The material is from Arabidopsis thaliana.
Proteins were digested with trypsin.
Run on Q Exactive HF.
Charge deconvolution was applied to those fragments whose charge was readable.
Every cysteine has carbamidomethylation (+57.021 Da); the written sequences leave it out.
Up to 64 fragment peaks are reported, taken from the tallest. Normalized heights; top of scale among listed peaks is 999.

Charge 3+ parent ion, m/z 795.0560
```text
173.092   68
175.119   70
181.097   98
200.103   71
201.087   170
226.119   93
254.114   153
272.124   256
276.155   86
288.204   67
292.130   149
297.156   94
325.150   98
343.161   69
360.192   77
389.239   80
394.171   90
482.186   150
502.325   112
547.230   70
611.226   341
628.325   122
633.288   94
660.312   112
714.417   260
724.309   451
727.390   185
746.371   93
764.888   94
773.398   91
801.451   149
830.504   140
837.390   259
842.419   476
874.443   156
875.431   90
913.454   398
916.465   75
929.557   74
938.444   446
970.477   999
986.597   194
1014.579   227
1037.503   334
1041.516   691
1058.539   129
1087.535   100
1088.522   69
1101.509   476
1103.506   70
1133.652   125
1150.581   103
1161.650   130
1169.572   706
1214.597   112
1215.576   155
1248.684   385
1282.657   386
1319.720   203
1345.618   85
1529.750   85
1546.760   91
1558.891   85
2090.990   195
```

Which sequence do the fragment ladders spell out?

With m/z 795.0560 and charge 3+, the precursor has a neutral mass of 2382.146 Da.

y series, C-terminal residue first, counted from water plus a proton (19.018):
y1 175.119: +156.101 = R
y3 482.186: +307.067 = a gap (could be C(+57.02) + M(+15.99), in either order)
y4 611.226: +129.040 = E
y5 724.309: +113.083 = L/I
y6 837.390: +113.081 = L/I
y7 938.444: +101.054 = T
y8 1101.509: +163.065 = Y
y9 1214.597: +113.088 = L/I
MH+ minus the last y ion: 1168.56 = a gap, left open

In the b series, reading runs from the N-terminus and begins at a proton (1.007):
b ion 628.325: +627.318 = a gap, left open
b ion 727.390: +99.065 = V
b ion 842.419: +115.029 = D
b ion 913.454: +71.035 = A
b ion 970.477: +57.023 = G
b ion 1041.516: +71.039 = A
b ion 1169.572: +128.056 = Q
b ion 1282.657: +113.085 = L/I
b ion 1546.760: +264.103 = a gap (could be T + Y, in either order)

Sequence with mass gaps: {627.318}VDAGAQLYTLLE{307.067}R. Read L as L or I.

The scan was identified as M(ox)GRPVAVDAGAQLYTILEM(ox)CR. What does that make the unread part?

627.318: M(ox)GRPVA, 627.316 by calculation
307.067: M(ox)C(cam), 307.066 by calculation
The peptide's calculated mass is 2382.149 Da.

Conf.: 0.99
Marked peaks:
- 175.119: y1
- 200.103: int. AQ
- 343.161: int. VDAG
- 482.186: y3
- 547.230: y4-CH4SO
- 611.226: y4
- 628.325: b6
- 660.312: y5-CH4SO
- 724.309: y5
- 727.390: b7
- 764.888: b15-H2O^2
- 773.398: y6-CH4SO
- 837.390: y6
- 842.419: b8
- 874.443: y7-CH4SO
- 913.454: b9
- 938.444: y7
- 970.477: b10
- 1037.503: y8-CH4SO
- 1041.516: b11
- 1101.509: y8
- 1169.572: b12
- 1214.597: y9
- 1282.657: b13
- 1529.750: b15-NH3
- 1546.760: b15